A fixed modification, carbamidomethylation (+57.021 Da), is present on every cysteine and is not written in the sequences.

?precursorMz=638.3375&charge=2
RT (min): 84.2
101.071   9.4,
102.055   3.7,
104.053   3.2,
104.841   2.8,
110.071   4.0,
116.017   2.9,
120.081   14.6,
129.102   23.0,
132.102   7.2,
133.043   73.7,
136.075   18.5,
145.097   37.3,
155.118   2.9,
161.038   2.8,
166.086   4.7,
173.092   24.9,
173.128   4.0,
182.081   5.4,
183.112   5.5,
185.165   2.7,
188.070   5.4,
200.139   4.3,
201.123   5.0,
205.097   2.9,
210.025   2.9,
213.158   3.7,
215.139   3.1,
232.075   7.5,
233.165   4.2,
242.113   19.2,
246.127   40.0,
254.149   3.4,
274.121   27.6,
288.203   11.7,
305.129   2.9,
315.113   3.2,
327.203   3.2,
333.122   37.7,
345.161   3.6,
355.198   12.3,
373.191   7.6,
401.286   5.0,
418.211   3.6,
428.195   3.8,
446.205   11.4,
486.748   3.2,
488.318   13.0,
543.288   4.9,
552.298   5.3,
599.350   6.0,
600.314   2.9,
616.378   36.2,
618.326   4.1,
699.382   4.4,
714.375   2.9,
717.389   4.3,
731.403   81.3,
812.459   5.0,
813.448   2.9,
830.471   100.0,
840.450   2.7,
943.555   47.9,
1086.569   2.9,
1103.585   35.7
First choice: TACLVDQSLRL
Certainty: very high, 99%
Modified residues: only the fixed ones
Calculated mass: 1274.6653 Da
Error: -3.8 ppm
Share of listed intensity explained: 80%
Backbone bonds with an ion: 9 of 10
Protein match: Thy-1 membrane glycoprotein (THY1, P04216)
Taxon: Homo sapiens
Residues the ladder does not order: T1-A2
Labelled peaks:
132.102: y1
288.203: y2
401.286: y3
488.318: y4
616.378: y5
731.403: y6
830.471: y7
943.555: y8
1103.585: y9
552.298: y9++
173.092: b2
333.122: b3
446.205: b4
599.350: y5-NH3
714.375: y6-NH3
812.459: y7-H2O
813.448: y7-NH3
543.288: y9-H2O++
315.113: b3-H2O
428.195: b4-H2O
145.097: a2
305.129: a3
418.211: a4
173.128: SL-CO internal
183.112: SL-H2O internal
185.165: LV-CO internal
201.123: SL internal
213.158: LV internal
232.075: AC internal
246.127: CL-CO internal
274.121: CL internal
345.161: ACL internal
373.191: CLV internal
101.071: Imm-Q
133.043: Imm-C(cam)

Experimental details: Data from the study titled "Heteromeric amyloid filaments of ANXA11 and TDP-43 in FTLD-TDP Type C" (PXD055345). Material from Homo sapiens was analysed. Sample conditions: material: prefrontal cortex, sarkosyl-insoluble filament extract; clinical group: FTLD-TDP type C; extract: sarkosyl-insoluble, chymotrypsin digest; fraction: 4. The digest was prepared with chymotrypsin. Instrument used: Q Exactive Plus. Fragmentation used: HCD.